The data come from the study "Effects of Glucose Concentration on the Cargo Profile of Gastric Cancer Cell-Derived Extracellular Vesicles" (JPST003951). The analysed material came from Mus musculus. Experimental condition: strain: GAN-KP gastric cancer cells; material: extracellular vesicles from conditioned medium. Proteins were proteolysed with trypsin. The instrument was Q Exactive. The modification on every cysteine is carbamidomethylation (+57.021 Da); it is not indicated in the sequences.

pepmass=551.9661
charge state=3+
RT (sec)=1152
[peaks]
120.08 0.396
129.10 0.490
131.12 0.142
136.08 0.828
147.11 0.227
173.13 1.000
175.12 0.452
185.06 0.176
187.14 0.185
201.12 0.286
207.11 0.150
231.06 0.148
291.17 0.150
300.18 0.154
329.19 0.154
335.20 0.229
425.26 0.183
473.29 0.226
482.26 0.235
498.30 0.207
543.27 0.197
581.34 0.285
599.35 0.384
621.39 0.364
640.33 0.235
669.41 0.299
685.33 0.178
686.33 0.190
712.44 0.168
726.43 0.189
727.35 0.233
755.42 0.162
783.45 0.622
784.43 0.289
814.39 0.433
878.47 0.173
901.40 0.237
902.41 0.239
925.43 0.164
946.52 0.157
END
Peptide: KAAQVTIQSSGTFSTK - 99%
Modified residues: none | Molecular formula: C71H120N20O25 | Calculated mass: 1652.8733 Da
Matched peaks: y1 = 147.11, y3 = 335.20, y4 = 482.26, y6 = 640.33, y8 = 814.39, b5 = 498.30, b6 = 599.35, b6^2 = 300.18, b7 = 712.44, y1-18 = 129.10, y9-17 = 925.43, b6-18 = 581.34, b6-18^2 = 291.17, immonium F = 120.08